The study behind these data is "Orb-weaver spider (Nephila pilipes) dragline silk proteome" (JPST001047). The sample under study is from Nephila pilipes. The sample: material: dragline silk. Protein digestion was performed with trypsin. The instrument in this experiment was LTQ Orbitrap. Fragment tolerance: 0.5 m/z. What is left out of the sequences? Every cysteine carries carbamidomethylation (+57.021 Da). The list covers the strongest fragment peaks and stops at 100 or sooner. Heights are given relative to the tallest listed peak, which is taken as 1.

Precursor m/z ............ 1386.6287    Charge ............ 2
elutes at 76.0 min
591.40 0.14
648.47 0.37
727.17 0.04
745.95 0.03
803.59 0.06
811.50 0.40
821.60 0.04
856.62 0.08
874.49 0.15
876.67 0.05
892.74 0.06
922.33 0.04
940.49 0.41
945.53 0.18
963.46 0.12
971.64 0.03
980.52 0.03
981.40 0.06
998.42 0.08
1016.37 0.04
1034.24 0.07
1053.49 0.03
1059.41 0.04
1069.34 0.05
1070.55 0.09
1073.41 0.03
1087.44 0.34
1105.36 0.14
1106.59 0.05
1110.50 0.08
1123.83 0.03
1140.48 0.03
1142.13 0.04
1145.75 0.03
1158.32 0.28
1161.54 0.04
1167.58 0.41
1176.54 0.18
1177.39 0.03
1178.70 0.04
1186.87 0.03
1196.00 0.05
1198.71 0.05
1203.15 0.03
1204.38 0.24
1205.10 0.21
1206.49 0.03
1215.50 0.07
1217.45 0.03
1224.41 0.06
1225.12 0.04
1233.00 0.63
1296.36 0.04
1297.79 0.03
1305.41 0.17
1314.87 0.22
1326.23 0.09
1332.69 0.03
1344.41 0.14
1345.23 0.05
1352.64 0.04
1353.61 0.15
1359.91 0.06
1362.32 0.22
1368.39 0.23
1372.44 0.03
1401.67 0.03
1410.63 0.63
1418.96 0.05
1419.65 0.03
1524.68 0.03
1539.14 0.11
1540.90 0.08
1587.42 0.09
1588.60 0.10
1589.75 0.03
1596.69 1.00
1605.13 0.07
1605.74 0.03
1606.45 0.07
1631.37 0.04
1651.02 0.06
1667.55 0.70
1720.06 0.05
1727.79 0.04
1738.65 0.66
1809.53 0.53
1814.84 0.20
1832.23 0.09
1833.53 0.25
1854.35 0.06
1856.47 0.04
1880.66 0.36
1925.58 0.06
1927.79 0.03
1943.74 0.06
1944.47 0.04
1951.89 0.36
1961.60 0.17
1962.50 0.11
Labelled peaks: 591.40 (y5) | 648.47 (y6) | 811.50 (y7) | 940.49 (y8) | 1053.49 (y9) | 1110.50 (y10) | 1167.58 (y11) | 1353.61 (y13) | 1410.63 (y14) | 1596.69 (y16) | 1667.55 (y17) | 1738.65 (y18) | 1809.53 (y19) | 1880.66 (y20) | 1951.89 (y21) | 1204.38 (y27^2) | 1233.00 (y28^2) | 1314.87 (y29^2) | 963.46 (b12) | 1034.24 (b13) | 1105.36 (b14) | 1176.54 (b15) | 1362.32 (b17) | 1419.65 (b18) | 1605.74 (b20) | 1961.60 (b24) | 922.33 (y8-18) | 874.49 (b11-18) | 945.53 (b12-18) | 1016.37 (b13-18) | 1087.44 (b14-18) | 1158.32 (b15-18) | 1215.50 (b16-18) | 1344.41 (b17-18) | 1401.67 (b18-18) | 1814.84 (b23-18) | 1943.74 (b24-18) | 1177.39 (b15 M+1) | 1345.23 (b17-18 M+1) | 1962.50 (b24 M+1)
Putative peptide: SGYGPGSGSAAAAAAGEGGEGGIEYGPVYGR
Posterior probability: 99%
Next best: none found
Modified residues: none | Chemical formula: C118H174N34O44 | Monoisotopic mass: 2771.2423 Da | Precursor error: +0.2 ppm | Observed mass: 2771.243 Da | Order taken from the database: S1-G2, P5-A10, G16-E17, G19-E20, P27-R31